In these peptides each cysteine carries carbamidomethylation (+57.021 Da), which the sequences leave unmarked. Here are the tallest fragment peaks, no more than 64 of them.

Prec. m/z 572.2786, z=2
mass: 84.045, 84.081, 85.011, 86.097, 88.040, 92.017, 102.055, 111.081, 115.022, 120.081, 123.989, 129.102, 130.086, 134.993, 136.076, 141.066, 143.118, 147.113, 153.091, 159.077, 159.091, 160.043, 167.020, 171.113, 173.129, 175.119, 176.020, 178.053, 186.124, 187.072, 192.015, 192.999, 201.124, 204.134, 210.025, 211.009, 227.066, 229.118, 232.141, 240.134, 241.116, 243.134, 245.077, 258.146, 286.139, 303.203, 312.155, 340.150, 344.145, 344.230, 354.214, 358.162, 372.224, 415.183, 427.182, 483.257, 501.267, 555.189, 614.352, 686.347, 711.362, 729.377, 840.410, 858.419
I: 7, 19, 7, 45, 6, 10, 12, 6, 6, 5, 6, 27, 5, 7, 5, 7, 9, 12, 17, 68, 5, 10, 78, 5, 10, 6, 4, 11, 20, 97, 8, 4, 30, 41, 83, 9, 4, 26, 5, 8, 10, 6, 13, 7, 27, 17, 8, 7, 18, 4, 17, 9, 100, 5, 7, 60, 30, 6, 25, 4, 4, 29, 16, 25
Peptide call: DAVEDLES(-18.01)VGK (highly likely)
Calculated monoisotopic mass: 1142.5455 Da | Error: -2.5 ppm | Matched intensity: 72% | Bond coverage: 9 of 10 | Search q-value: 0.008 | Source protein: Dermcidin (DCD, P81605) | Location: 86-96 | Protein's organism: Homo sapiens | Precursor neutral mass: 1142.543 Da | Order taken from the database: D1-A2
Peak identities:
372.224	y4
187.072	b2
159.077	a2
483.257	y5-H2O
86.097	Imm-L/I
204.134	y2
201.124	int VE-CO
501.267	y5
729.377	y7
129.102	y1-H2O
286.139	b3
229.118	int VE
614.352	y6
858.419	y8
186.124	y2-H2O
84.081	Imm-K-NH3
344.145	int VED
303.203	y3
354.214	y4-H2O
840.410	y8-H2O
245.077	int ED
147.113	y1
102.055	Imm-E
143.118	int AV-CO
358.162	int EDL
312.155	int LES(-18.01)
258.146	a3
427.182	int DLES(-18.01)
340.150	int EDL-H2O
84.045	Imm-E-H2O
243.134	int LE
88.040	a1
130.086	y1-NH3
415.183	b4
171.113	int AV
711.362	y7-H2O
227.066	int ED-H2O

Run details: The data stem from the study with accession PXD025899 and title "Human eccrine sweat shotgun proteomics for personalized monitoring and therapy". Sampled organism(s): Homo sapiens. Sample conditions: material: eccrine sweat; clinical group: healthy. Digestion was done with trypsin. Spectra from Q Exactive Plus. Processing: isotope clusters collapsed and converted to charge 1; other peaks left as measured.